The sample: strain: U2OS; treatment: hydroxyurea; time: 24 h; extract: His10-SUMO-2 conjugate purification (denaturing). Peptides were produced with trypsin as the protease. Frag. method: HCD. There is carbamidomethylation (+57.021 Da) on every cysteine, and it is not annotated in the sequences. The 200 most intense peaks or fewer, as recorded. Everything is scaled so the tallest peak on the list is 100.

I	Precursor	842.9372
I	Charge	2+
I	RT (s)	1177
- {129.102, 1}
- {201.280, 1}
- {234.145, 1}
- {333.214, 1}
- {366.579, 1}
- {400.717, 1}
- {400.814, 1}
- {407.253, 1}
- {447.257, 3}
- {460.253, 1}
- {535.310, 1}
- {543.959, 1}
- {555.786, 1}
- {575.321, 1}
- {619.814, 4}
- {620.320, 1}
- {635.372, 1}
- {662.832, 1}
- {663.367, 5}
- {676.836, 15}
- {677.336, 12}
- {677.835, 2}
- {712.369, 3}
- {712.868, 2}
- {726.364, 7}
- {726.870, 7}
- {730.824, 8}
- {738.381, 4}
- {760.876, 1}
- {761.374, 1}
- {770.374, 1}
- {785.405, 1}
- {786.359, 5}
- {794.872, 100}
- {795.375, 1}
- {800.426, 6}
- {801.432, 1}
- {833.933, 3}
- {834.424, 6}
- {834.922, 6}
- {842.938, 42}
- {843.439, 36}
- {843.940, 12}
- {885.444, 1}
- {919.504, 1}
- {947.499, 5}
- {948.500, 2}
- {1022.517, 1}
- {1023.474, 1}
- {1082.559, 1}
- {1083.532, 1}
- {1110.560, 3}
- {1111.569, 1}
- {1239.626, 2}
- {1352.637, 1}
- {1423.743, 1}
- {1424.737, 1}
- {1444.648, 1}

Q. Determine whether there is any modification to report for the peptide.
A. No.

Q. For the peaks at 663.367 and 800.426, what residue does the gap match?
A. Between the peaks lies a gap of 137.059, matching histidine (H), for which the residue mass is 137.059.

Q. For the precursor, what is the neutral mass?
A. Result 1683.860 Da; calc: (m/z − 1.00728) × 2.

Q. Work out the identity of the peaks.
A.
| m/z | ion |
|---|---|
| 234.145 | y2 +SK |
| 333.214 | y3 +V |
| 447.257 | y4 +N |
| 575.321 | y5 +Q |
| 738.381 | y6 +Y |
| 885.444 | y7 +F |
| 1022.517 | y8 +H |
| 407.253 | b3 +RHI |
| 535.310 | b4 +Q |
| 663.367 | b5 +Q |
| 800.426 | b6 +H |
| 400.717 | b6(2+) |
| 947.499 | b7 +F |
| 1110.560 | b8 +Y |
| 555.786 | b8(2+) |
| 619.814 | b9(2+) +Q |
| 676.836 | b10(2+) +N |
| 726.364 | b11(2+) +V |
| 129.102 | y1-H2O |
| 760.876 | b12-H2O(2+) |
| 635.372 | a5 |
| 919.504 | a7 |
| 1082.559 | a8 |
| 833.933 | p-H2O(2+) |
| 834.424 | p-NH3(2+) |
| 842.938 | p(2+) |
| 620.320 | b9(2+) isotope |
| 677.336 | b10(2+) isotope |
| 677.835 | b10(2+) 2nd isotope |
| 726.870 | b11(2+) isotope |
| 761.374 | b12-H2O(2+) isotope |
| 801.432 | b6 isotope |
| 834.922 | p-NH3(2+) isotope |
| 843.439 | p(2+) isotope |
| 843.940 | p(2+) 2nd isotope |
| 948.500 | b7 isotope |
| 1111.569 | b8 isotope |

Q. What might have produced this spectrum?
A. {"RHIQQHFYQNVSK": 0.99}

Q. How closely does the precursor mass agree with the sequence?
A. The m/z calculates to 842.9370, so the error is +0.3 ppm.

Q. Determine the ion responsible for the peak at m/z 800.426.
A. m/z 800.426 is identified as b6, representing the first 6 residues (RHIQQH), charge 1+.

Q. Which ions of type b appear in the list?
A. b3, b4, b5, b6, b7, b8, b9, b10 and b11.

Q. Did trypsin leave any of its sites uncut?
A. The count is 1, after R1.